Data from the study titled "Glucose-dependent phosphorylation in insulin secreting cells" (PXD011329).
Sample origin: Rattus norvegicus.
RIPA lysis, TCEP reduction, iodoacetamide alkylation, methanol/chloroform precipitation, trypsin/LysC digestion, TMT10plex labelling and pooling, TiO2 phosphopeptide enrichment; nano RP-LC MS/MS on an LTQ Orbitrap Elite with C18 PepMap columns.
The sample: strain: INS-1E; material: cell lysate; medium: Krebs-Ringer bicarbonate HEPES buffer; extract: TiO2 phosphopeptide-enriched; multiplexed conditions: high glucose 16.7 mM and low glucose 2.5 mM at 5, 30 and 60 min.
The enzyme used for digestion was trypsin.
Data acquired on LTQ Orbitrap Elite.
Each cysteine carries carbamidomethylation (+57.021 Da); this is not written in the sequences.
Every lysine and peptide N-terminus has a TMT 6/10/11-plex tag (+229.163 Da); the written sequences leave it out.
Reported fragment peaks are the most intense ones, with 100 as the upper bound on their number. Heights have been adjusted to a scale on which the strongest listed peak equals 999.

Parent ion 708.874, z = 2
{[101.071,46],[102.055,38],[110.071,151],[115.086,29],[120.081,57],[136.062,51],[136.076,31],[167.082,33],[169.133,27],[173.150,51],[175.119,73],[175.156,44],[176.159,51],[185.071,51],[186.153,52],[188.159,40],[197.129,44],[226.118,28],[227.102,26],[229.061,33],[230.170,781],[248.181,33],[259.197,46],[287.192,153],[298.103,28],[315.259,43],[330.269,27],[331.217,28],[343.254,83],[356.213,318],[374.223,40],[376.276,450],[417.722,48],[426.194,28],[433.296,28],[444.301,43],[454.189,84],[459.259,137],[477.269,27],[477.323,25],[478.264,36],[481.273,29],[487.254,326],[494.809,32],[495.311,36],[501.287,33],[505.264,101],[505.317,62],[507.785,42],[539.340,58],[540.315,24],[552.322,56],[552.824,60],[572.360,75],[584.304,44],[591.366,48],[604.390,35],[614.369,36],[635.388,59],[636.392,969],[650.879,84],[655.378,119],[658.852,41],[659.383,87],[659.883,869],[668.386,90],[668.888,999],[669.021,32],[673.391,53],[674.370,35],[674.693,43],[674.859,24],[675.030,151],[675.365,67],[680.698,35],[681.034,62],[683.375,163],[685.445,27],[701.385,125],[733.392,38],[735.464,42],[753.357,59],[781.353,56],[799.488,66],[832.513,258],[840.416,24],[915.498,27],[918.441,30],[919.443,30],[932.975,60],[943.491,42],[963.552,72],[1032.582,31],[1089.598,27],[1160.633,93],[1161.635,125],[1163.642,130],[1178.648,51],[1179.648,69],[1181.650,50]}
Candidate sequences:
- GS[+79.9663]MPVPYK (confidence 99%)
Modified residues: phosphorylation on S2
Formula: C56[13C]8H104N11[15N]2O18PS
Bonds covered: 7 of 7
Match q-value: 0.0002
Source protein: GTP-binding protein REM 2 (Rem2, Q9WTY2)
Location: 68-75
Species: Rattus norvegicus
Stretches of unproven order: none
Annotated peaks: 136.076 is immonium Y, 169.133 is int PV-CO, 197.129 is int PV, 230.170 is cleaved tag, 259.197 is a1, 287.192 is b1, 356.213 is b2-H3PO4, 376.276 is y1, 426.194 is a2, 454.189 is b2, 487.254 is b3-H3PO4, 539.340 is y2, 584.304 is b4-H3PO4, 636.392 is y3, 659.883 is prec-H3PO4²⁺, 683.375 is b5-H3PO4, 735.464 is y4, 753.357 is a5, 781.353 is b5, 832.513 is y5, 943.491 is b7-H3PO4, 963.552 is y6, 1032.582 is y7-H3PO4